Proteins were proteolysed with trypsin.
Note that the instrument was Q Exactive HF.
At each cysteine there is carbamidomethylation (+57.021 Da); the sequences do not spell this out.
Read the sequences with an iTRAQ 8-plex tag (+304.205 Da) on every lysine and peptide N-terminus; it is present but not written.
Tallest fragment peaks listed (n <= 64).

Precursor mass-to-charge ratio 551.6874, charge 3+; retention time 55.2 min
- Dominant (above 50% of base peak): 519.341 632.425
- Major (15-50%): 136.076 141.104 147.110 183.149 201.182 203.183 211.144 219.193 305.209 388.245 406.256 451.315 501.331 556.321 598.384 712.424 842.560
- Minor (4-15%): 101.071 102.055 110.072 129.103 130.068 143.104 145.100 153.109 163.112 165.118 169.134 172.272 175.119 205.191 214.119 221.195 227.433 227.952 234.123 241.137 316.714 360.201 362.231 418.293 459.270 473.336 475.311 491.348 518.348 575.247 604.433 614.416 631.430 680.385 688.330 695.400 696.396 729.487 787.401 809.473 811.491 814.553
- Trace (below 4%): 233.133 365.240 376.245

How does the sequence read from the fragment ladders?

With a charge of 3+, the precursor at m/z 551.6874 amounts to 1652.040 Da as a neutral molecule.

With water plus a proton (19.018) as the starting point, the y ladder from the C-terminus reads:
y1 451.315: +432.297 = K(+304.21)
y2 598.384: +147.069 = F
y3 712.424: +114.040 = N
y4 811.491: +99.067 = V
From the final y ion to the full peptide (MH+): 841.56 = a gap of unknown composition

b ladder from the N-terminus, baseline proton = 1.007:
b1 406.256: +405.249 = T with the terminal +304.21
b2 519.341: +113.085 = L/I
b3 632.425: +113.084 = L/I
b5 842.560: +210.135 = a gap that fits L/I + P (order open)

The steps fix TLL[gap 210.135]VNFK, where a mass stands for residues that they leave open. Any L could be I.

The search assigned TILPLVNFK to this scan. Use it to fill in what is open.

Gap 210.135 -> PL (210.137)
The peptide's calculated mass is 1652.049 Da.

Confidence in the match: 0.99
Explained peaks:
* 632.43 = b3
* 519.34 = b2
* 451.32 = y1
* 406.26 = b1
* 183.15 = int(LP-28)
* 211.14 = int(LP)
* 501.33 = b2-18
* 842.56 = b5
* 712.42 = y3
* 598.38 = y2
* 305.21 = intact tag
* 604.43 = a3
* 491.35 = a2
* 695.40 = y3-17
* 811.49 = y4
* 614.42 = b3-18
* 214.12 = int(VN)